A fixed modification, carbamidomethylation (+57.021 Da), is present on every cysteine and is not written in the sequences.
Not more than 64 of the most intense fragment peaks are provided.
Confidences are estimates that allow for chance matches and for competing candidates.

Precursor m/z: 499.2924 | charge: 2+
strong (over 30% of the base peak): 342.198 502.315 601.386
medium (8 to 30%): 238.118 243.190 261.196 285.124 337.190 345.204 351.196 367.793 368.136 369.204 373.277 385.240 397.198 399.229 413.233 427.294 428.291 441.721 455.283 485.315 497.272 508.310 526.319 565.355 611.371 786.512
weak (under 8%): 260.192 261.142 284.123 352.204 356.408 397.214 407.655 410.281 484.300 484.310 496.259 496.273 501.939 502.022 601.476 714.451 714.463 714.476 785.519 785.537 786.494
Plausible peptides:
* Q(-17.03)TALVELLK (confidence 0.70)
Labelled peaks:
ion	m/z
y2	260.192
b3	284.123
int. LVE	342.198
y3	373.277
int. TALV	385.240
b4	397.214
int. ALVE	413.233
int. LVEL	455.283
y4-H2O	484.310
b5	496.273
y4	502.315
y5	601.386
y6	714.476
y7	785.519

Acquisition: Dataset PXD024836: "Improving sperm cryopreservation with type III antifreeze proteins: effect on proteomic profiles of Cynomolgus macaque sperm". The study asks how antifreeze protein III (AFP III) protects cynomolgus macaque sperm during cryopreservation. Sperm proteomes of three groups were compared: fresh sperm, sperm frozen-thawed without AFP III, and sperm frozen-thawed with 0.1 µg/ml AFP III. Digestion was done with trypsin. Instrument = timsTOF Pro.